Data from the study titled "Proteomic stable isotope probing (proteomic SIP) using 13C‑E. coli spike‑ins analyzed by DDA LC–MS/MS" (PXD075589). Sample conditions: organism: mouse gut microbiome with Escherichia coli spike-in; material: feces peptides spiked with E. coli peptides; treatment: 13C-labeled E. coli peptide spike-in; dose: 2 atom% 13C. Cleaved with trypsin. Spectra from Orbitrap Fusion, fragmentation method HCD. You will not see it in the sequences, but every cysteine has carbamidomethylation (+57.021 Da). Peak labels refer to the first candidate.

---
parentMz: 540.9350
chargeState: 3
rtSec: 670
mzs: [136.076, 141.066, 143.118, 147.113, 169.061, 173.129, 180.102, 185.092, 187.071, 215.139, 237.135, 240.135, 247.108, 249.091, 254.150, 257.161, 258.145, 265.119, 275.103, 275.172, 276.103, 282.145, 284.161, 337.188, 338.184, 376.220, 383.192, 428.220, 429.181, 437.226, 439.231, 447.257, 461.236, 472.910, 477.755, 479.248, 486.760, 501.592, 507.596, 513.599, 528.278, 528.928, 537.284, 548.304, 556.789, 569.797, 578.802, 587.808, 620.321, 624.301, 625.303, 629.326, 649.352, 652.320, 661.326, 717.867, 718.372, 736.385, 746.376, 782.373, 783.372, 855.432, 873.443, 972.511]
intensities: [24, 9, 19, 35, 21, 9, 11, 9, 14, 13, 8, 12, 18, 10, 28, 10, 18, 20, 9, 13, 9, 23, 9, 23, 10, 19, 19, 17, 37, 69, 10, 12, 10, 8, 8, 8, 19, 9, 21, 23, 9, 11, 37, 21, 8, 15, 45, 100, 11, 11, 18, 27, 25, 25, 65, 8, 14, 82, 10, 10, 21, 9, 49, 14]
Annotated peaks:
y1 +K	147.113
y2 +Q	275.172
y3 +T	376.220
y4 +A	447.257
y5 +T	548.304
y6 +T	649.352
y7 +S	736.385
y8 +H	873.443
y8^2+	437.226
y9 +V	972.511
y9^2+	486.760
y10^2+ +T	537.284
y11^2+ +T	587.808
y12^2+ +M(ox)	661.326
y13^2+ +L	717.867
y14^2+ +G	746.376
b2 +EG	187.071
y2-H2O	257.161
y2-NH3	258.145
y3-NH3^2+	180.102
y7-H2O	718.372
y8-H2O	855.432
y8-H2O^2+	428.220
y9-H2O^2+	477.755
y10-H2O^2+	528.278
y11-H2O^2+	578.802
y12-CH4SO^2+	629.326
y12-H2O^2+	652.320
b2-H2O	169.061
b3-H2O	282.145
b4-CH4SO	383.192
b4-H2O	429.181
int(VH)	237.135
int(M(ox)T)	249.091
int(TVH)	338.184
int(TTVH)	439.231
Best match: EGLM(ox)TTVHSTTATQK
Estimated probability: 0.99
Formula: C66H113N19O26S | Theoretical neutral mass: 1619.7825 Da | Precursor mass error: +0.4 ppm | Matched intensity: 70% | Bond coverage: 14 of 14 | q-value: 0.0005 | Peptide ends: one end was not made by the enzyme | Order not fixed by the main ion series: none